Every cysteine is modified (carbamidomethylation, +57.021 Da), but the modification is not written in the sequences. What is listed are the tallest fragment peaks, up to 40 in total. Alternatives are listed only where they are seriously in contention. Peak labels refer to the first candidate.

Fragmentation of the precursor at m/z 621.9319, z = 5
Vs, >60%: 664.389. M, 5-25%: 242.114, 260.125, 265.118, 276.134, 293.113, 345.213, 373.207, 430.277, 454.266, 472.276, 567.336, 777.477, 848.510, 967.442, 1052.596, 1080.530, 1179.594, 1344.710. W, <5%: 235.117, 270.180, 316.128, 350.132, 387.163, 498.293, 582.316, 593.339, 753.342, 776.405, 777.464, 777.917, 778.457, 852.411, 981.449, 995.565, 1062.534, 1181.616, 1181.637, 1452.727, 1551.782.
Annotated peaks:
m/z 235.117: int(PH)
m/z 242.114: b3-H2O
m/z 260.125: b3
m/z 265.118: int(YE-CO)
m/z 270.180: int(GIV)
m/z 276.134: int(GFA)
m/z 293.113: int(YE)
m/z 345.213: a4
m/z 350.132: int(YEG)
m/z 373.207: b4
m/z 430.277: y4
m/z 454.266: b5-H2O
m/z 472.276: b5
m/z 498.293: y9++
m/z 567.336: y5
m/z 582.316: y11-H2O++
m/z 664.389: y6
m/z 776.405: b16++
m/z 777.477: y7
m/z 777.917: y14++
m/z 848.510: y8
m/z 995.565: y9
m/z 1052.596: y10
m/z 1181.637: y11
m/z 1344.710: y12
m/z 1452.727: b15
m/z 1551.782: b16
Matches:
#1 TTGIVLDSGDGVTHVVPIYEGFALPHAIAR: 90%
Theoretical neutral mass: 3104.6295 Da
Error: -2.0 ppm
Residues the ladder does not order: T1-G3, L6-V15, P17-I18, A27-R30

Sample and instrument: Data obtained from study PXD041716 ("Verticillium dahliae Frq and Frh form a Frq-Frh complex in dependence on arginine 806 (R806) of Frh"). The specimen is from Verticillium dahliae JR2. Sample conditions: strain: JR2; material: mycelium; medium: simulated xylem medium; time: 2 days; extract: GFP pull-down eluate. Digest: trypsin. Spectra from Q Exactive HF. The peak lists were processed by MaxQuant, which moves fragments of known charge to their 1+ m/z.